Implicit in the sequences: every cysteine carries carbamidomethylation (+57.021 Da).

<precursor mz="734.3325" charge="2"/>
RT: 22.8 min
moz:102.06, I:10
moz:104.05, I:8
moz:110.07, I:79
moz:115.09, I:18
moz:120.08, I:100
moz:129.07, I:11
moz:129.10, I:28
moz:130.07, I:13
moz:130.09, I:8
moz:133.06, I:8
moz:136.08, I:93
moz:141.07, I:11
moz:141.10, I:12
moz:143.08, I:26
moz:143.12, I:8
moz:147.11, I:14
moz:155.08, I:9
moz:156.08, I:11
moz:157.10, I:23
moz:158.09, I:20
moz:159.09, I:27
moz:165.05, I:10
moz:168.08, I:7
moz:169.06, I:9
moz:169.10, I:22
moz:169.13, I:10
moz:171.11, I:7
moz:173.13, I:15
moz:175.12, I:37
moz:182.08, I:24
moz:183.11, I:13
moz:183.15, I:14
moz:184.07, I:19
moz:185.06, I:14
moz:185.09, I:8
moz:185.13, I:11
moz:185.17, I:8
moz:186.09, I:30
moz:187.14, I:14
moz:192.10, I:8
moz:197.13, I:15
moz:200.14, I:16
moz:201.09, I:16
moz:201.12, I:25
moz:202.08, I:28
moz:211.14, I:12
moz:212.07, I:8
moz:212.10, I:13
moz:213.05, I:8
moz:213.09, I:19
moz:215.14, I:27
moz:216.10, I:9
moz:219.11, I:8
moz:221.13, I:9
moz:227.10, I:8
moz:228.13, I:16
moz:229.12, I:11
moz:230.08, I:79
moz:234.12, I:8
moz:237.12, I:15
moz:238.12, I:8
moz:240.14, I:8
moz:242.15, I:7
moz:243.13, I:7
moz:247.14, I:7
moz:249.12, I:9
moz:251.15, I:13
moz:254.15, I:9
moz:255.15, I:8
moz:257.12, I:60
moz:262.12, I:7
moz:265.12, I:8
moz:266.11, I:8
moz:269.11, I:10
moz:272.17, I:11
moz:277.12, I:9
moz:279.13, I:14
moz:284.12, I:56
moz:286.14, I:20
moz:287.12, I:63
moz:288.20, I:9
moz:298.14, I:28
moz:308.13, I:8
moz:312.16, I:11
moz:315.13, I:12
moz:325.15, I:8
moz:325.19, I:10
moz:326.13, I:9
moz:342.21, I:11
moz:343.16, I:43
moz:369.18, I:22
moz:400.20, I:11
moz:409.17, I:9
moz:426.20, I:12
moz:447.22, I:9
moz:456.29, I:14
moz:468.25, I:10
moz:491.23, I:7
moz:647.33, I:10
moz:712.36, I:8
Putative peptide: NDLTYAENFLHM
Reliability: very weak
Fragment assignments: 102.06 is imm E, 104.05 is imm M, 110.07 is imm H, 120.08 is imm F, 136.08 is imm Y, 202.08 is a2, 212.07 is b2-H2O, 213.05 is b2-NH3, 230.08 is b2, 269.11 is y2-H2O, 287.12 is y2, 315.13 is internal AEN, 325.15 is b3-H2O, 326.13 is b3-NH3, 343.16 is b3, 400.20 is y3, 426.20 is b4-H2O

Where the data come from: Digest: trypsin. Spectra from Q Exactive, fragmentation method HCD.